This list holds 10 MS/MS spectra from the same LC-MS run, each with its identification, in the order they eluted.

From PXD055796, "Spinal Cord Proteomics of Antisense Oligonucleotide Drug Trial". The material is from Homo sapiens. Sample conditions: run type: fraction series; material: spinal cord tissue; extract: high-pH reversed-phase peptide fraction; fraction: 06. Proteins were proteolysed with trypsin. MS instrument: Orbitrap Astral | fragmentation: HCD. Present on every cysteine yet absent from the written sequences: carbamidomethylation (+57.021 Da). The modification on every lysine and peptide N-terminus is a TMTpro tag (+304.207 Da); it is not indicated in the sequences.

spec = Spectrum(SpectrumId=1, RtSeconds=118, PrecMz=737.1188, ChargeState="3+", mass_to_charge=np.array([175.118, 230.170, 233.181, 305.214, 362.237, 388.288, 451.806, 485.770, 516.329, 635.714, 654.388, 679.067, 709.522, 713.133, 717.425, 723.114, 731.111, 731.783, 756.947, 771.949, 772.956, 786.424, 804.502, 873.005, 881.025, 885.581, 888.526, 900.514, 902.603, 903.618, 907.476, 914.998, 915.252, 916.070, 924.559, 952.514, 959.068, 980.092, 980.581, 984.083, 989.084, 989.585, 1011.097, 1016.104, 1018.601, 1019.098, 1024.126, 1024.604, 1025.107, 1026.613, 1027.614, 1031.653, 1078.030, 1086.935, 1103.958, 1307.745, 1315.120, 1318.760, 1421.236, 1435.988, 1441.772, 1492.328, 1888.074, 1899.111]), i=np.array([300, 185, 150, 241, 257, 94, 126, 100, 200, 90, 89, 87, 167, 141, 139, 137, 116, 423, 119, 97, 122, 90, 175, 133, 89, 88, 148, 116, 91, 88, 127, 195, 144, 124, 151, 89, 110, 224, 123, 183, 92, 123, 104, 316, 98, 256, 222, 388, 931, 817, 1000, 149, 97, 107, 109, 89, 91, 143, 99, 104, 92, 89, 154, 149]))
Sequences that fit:
1. GPKGTEEPVKVR | 90%
Mass error: -3.0 ppm
Matched intensity: 17%
Species: Homo sapiens
Peak identities: 175.118 y1 | 902.603 y5 | 451.806 y5^2+ | 1031.653 y6 | 516.329 y6^2+ | 1318.760 y9 | 924.559 y11^2+ | 362.237 b1 | 1307.745 b7 | 885.581 y5-NH3 | 731.111 precursor-H2O^3+ | 305.214 cleaved tag

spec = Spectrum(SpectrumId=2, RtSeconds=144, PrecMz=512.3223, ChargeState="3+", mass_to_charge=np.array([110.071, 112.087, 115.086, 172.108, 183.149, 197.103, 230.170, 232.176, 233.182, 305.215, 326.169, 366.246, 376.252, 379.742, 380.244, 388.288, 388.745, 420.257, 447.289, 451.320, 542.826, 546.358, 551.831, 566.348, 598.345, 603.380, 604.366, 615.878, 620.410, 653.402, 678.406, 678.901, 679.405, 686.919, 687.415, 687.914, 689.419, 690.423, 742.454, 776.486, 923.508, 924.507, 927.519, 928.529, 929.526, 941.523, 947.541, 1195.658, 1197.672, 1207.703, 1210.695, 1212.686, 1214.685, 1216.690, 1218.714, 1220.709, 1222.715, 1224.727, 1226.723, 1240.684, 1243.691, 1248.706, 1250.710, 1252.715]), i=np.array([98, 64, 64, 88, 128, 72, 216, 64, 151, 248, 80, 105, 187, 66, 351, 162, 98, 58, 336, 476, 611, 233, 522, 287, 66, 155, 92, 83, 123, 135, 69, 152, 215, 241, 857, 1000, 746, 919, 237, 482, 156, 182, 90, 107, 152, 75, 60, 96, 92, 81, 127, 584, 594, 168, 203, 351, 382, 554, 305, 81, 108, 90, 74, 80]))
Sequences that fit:
1. AAVGRPLDK | 99%
Mass error: -2.4 ppm
Matched intensity: 26%
Species: Homo sapiens
Peak identities: 451.320 y1 | 566.348 y2 | 776.486 y4 | 388.745 y4^2+ | 376.252 b1 | 447.289 b2 | 546.358 b3 | 603.380 b4 | 380.244 b5^2+ | 542.826 b8^2+ | 379.742 y4-H2O^2+ | 742.454 b5-NH3 | 420.257 b6-NH3^2+ | 326.169 internal-PLD | 112.087 Imm-R-NH3 | 305.215 cleaved tag

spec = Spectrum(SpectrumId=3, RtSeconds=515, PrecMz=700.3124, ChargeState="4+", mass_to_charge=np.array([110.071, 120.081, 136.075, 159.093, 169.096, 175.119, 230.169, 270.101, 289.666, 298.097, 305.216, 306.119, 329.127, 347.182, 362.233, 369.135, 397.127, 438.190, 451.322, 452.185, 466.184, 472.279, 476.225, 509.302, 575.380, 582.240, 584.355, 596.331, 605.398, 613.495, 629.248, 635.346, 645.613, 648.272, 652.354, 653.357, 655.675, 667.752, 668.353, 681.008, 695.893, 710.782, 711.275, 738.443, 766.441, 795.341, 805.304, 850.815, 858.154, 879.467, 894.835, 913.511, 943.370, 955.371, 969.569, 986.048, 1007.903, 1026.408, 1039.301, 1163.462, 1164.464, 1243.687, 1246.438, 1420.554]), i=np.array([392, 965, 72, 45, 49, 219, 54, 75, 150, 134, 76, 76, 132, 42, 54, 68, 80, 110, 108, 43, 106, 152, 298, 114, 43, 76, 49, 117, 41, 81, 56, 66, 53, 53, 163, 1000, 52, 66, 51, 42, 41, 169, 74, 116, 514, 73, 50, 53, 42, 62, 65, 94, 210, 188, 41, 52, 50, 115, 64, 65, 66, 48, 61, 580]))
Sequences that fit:
1. GFSGIFPACHPCHACFGDWDR | 99%
Mass error: -2.4 ppm
Matched intensity: 76%
Species: Homo sapiens
Peak identities: 175.119 y1 | 476.225 y3 | 648.272 y5 | 795.341 y6 | 955.371 y7 | 1026.408 y8 | 1163.462 y9 | 582.240 y9^2+ | 1420.554 y11 | 710.782 y11^2+ | 894.835 y14^2+ | 943.370 y15^2+ | 629.248 y15^3+ | 362.233 b1 | 509.302 b2 | 596.331 b3 | 653.357 b4 | 766.441 b5 | 913.511 b6 | 850.815 y13-NH3^2+ | 1007.903 y16-H2O^2+ | 635.346 b4-H2O | 738.443 a5 | 169.096 internal-PA | 270.101 internal-CH-CO | 298.097 internal-CH | 329.127 internal-PAC | 369.135 internal-ACH | 466.184 internal-PACH | 110.071 Imm-H | 120.081 Imm-F | 159.093 Imm-W | 305.216 cleaved tag | 1164.464 y9 isotope

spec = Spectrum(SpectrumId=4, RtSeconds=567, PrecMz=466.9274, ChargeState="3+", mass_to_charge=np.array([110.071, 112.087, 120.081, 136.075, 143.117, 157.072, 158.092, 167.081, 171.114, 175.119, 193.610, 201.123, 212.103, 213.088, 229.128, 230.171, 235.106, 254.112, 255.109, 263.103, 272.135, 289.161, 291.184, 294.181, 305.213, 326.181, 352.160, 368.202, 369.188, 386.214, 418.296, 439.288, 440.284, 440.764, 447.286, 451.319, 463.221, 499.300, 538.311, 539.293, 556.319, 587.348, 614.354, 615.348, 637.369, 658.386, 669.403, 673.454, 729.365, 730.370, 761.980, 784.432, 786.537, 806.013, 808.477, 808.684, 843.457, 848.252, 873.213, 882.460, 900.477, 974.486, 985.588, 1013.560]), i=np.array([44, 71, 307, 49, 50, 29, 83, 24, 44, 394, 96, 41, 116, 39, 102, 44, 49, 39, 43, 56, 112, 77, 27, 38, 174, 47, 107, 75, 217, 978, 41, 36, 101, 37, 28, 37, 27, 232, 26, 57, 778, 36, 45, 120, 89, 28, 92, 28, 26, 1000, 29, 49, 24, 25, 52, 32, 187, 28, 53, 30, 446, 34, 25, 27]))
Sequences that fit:
1. YFDLGLPNR | 99%
Mass error: -1.7 ppm
Matched intensity: 82%
Species: Homo sapiens
Peak identities: 175.119 y1 | 289.161 y2 | 386.214 y3 | 193.610 y3^2+ | 499.300 y4 | 556.319 y5 | 669.403 y6 | 784.432 y7 | 615.348 b2 | 730.370 b3 | 843.457 b4 | 900.477 b5 | 1013.560 b6 | 158.092 y1-NH3 | 272.135 y2-NH3 | 368.202 y3-H2O | 369.188 y3-NH3 | 539.293 y5-NH3 | 882.460 b5-H2O | 440.284 a1 | 587.348 a2 | 143.117 internal-LG-CO | 171.114 internal-LG | 212.103 internal-PN | 235.106 internal-FD-CO | 263.103 internal-FD | 112.087 Imm-R-NH3 | 120.081 Imm-F | 136.075 Imm-Y | 305.213 cleaved tag

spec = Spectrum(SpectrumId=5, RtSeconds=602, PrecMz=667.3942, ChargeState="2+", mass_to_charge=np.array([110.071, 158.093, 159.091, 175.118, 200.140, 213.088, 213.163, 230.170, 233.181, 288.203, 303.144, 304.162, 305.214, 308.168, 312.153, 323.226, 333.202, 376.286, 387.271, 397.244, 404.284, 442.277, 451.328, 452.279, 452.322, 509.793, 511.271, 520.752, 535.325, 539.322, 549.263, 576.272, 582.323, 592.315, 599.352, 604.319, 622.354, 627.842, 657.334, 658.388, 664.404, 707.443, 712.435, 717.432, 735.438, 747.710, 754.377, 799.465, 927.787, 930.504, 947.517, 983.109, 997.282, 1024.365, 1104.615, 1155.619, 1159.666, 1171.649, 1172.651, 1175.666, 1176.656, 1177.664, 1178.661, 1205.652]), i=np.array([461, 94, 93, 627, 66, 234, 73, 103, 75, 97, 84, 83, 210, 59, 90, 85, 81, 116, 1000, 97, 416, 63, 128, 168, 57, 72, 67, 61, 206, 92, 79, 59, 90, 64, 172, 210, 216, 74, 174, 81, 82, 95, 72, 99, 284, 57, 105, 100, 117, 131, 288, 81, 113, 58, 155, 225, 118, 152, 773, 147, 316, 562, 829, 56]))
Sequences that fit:
1. VMSIPDVIR | 99%
Mass error: -1.6 ppm
Matched intensity: 40%
Peak identities: 175.118 y1 | 288.203 y2 | 387.271 y3 | 599.352 y5 | 712.435 y6 | 799.465 y7 | 930.504 y8 | 404.284 b1 | 535.325 b2 | 622.354 b3 | 735.438 b4 | 947.517 b6 | 1159.666 b8 | 158.093 y1-NH3 | 582.323 y5-NH3 | 717.432 b4-H2O | 376.286 a1 | 707.443 a4 | 658.388 precursor-H2O^2+ | 312.153 internal-PDV | 305.214 cleaved tag

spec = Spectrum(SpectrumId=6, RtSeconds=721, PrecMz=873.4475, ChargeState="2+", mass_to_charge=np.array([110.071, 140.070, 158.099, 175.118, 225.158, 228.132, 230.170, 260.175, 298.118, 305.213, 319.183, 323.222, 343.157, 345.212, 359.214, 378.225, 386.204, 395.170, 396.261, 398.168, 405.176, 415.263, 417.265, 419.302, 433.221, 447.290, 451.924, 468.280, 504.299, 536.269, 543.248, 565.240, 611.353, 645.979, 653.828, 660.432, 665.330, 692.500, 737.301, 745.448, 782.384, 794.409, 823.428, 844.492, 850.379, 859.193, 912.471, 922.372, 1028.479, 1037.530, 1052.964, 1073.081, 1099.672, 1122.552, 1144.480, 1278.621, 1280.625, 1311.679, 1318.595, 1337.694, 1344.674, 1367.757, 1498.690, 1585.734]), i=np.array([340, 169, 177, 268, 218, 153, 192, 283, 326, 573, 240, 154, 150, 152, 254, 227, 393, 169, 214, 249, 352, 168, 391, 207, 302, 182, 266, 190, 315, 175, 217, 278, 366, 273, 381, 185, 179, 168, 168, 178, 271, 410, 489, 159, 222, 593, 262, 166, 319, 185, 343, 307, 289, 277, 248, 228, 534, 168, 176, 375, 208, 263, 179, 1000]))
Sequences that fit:
1. YYYAVYDMVVR | 90%
Mass error: -0.8 ppm
Matched intensity: 13%
Species: Homo sapiens
Peak identities: 175.118 y1 | 504.299 y4 | 782.384 y6 | 1278.621 y10 | 468.280 b1 | 794.409 b3 | 305.213 cleaved tag

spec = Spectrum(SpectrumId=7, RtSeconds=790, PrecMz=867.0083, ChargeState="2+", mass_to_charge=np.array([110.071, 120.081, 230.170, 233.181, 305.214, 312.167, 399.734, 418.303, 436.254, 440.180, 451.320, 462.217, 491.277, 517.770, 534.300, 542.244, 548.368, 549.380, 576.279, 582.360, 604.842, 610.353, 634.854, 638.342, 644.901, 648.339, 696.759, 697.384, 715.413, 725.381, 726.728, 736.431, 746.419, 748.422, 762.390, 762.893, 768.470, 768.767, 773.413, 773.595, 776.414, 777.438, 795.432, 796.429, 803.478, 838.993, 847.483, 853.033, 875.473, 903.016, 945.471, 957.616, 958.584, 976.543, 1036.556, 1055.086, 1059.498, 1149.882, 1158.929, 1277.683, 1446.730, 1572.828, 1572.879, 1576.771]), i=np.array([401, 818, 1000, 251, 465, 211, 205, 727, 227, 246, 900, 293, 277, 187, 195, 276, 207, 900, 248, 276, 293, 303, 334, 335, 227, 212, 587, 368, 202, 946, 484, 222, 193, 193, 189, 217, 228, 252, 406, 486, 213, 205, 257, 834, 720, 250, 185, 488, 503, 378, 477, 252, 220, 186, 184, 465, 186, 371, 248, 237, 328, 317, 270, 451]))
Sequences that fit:
1. LGDGEVFFLK | 90%
Mass error: -2.1 ppm
Matched intensity: 18%
Species: Homo sapiens
Peak identities: 451.320 y1 | 957.616 y5 | 418.303 b1 | 776.414 b5 | 875.473 b6 | 748.422 a5 | 847.483 a6 | 120.081 Imm-F | 305.214 cleaved tag

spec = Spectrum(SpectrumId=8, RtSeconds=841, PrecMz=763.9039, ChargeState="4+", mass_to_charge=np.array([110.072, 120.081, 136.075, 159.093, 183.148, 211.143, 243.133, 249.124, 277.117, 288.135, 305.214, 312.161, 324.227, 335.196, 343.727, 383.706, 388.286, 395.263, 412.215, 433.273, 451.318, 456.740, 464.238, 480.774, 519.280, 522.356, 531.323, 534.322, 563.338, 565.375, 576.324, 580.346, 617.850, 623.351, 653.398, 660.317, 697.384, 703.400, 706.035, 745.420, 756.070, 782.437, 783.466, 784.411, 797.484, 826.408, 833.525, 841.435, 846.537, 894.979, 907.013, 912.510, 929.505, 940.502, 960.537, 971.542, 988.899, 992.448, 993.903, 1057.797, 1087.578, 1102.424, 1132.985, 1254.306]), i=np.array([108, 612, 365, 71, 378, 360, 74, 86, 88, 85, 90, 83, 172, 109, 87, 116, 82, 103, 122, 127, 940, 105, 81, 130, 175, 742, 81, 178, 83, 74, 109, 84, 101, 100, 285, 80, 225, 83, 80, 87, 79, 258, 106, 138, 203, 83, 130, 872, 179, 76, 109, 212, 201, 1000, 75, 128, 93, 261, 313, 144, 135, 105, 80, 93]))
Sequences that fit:
1. QTYSGVPIIAANMDTVGTFEMAK | 99%
Mass error: -1.4 ppm
Matched intensity: 64%
Species: Homo sapiens
Peak identities: 451.318 y1 | 522.356 y2 | 653.398 y3 | 782.437 y4 | 929.505 y5 | 1087.578 y7 | 433.273 b1 | 534.322 b2 | 697.384 b3 | 784.411 b4 | 841.435 b5 | 940.502 b6 | 456.740 y5-NH3^2+ | 912.510 a6 | 183.148 internal-PI-CO | 211.143 internal-PI | 249.124 internal-TF | 277.117 internal-FE | 324.227 internal-PII | 395.263 internal-PIIA | 580.346 internal-PIIAAN | 120.081 Imm-F | 136.075 Imm-Y | 305.214 cleaved tag

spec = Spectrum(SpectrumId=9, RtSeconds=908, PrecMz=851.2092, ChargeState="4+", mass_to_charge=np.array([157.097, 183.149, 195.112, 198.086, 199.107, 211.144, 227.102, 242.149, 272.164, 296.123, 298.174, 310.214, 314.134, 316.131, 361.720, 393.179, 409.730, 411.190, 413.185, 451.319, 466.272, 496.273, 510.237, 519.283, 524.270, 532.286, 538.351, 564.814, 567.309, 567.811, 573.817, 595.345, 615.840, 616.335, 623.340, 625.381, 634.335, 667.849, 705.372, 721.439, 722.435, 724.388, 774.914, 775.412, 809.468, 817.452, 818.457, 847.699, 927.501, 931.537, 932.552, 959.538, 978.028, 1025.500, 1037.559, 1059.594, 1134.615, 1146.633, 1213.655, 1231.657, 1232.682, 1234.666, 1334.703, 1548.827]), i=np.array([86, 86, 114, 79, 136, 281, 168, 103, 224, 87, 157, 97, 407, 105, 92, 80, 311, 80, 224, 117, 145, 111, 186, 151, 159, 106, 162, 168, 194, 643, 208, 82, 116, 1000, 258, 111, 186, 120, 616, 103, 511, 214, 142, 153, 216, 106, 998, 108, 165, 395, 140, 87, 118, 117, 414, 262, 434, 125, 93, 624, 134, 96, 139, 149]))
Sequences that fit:
1. EAEALLQSMGLTPESPIVPPPMSPSSK | 99%
Mass error: -1.2 ppm
Matched intensity: 75%
Species: Homo sapiens
Peak identities: 451.319 y1 | 538.351 y2 | 625.381 y3 | 722.435 y4 | 361.720 y4^2+ | 809.468 y5 | 1037.559 y7 | 519.283 y7^2+ | 1134.615 y8 | 567.811 y8^2+ | 1231.657 y9 | 616.335 y9^2+ | 927.501 y15^2+ | 978.028 y16^2+ | 634.335 b3 | 705.372 b4 | 818.457 b5 | 931.537 b6 | 1059.594 b7 | 1146.633 b8 | 1334.703 b10 | 1548.827 b12 | 1213.655 y9-H2O | 183.149 internal-PI-CO | 195.112 internal-PP | 199.107 internal-TP | 211.144 internal-PI | 227.102 internal-PE | 242.149 internal-LQ | 296.123 internal-PES-H2O | 298.174 internal-SPI | 310.214 internal-PIV | 314.134 internal-PES | 316.131 internal-PMS | 411.190 internal-PESP | 413.185 internal-PPMS | 510.237 internal-PPPMS | 524.270 internal-PESPI | 623.340 internal-PESPIV

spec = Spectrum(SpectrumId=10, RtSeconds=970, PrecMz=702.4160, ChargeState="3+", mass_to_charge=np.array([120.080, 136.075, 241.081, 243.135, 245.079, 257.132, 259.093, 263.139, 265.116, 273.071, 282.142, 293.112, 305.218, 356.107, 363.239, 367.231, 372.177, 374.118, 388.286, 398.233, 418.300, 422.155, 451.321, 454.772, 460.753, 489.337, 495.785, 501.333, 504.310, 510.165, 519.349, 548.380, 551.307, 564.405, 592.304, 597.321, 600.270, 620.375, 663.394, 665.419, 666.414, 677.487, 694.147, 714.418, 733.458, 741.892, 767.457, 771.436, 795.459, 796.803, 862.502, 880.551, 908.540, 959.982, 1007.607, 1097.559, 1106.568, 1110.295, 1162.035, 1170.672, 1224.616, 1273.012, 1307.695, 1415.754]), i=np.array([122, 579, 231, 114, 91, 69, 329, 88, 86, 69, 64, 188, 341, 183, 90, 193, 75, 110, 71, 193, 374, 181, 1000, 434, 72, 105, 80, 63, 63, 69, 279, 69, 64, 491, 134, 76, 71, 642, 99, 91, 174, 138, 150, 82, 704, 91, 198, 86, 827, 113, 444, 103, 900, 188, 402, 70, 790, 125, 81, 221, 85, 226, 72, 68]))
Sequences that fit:
1. ITFELVYEELLK | 99%
Mass error: -2.6 ppm
Matched intensity: 42%
Species: Homo sapiens
Peak identities: 451.321 y1 | 564.405 y2 | 677.487 y3 | 418.300 b1 | 519.349 b2 | 666.414 b3 | 795.459 b4 | 908.540 b5 | 1007.607 b6 | 1170.672 b7 | 501.333 b2-H2O | 880.551 a5 | 372.177 internal-EEL | 422.155 internal-YEE | 120.080 Imm-F | 136.075 Imm-Y